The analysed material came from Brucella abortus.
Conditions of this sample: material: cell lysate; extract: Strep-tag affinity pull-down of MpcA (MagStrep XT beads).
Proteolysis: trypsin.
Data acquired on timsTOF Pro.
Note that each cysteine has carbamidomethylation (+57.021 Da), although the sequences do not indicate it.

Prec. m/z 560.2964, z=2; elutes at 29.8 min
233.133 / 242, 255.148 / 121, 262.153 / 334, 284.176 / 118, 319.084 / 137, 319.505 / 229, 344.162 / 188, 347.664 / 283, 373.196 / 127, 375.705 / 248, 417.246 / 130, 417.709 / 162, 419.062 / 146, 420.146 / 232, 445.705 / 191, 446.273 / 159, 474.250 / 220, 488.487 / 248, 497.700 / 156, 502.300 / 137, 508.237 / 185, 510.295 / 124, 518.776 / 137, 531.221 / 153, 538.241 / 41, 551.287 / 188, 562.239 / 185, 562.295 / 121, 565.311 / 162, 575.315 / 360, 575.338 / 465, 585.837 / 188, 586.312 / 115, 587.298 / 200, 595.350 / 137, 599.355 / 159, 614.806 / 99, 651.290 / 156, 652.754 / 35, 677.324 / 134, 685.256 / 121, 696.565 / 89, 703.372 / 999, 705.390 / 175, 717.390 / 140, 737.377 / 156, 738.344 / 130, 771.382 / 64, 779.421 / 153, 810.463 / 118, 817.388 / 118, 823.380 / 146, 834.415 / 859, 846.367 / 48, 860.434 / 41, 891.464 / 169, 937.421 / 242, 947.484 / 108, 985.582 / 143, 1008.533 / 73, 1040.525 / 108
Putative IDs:
1) TALMQEIASR [0.99]
Chemical formula: C46H82N14O16S
Theoretical neutral mass: 1118.5754 Da
Precursor error: +2.5 ppm
Bonds covered: 6 of 9
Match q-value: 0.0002
Protein match: ATP synthase beta subunit/transription termination factor rho (BruAb1_1518, Q57BY8)
Position in protein: 226-235
Observed mass: 1118.578 Da
Labelled peaks:
703.372 y6
834.415 y7
575.315 y5
262.153 y2
474.250 y8 2+
551.287 precursor-H2O 2+
417.709 y7 2+
446.273 y4
817.388 y7-NH3
947.484 y8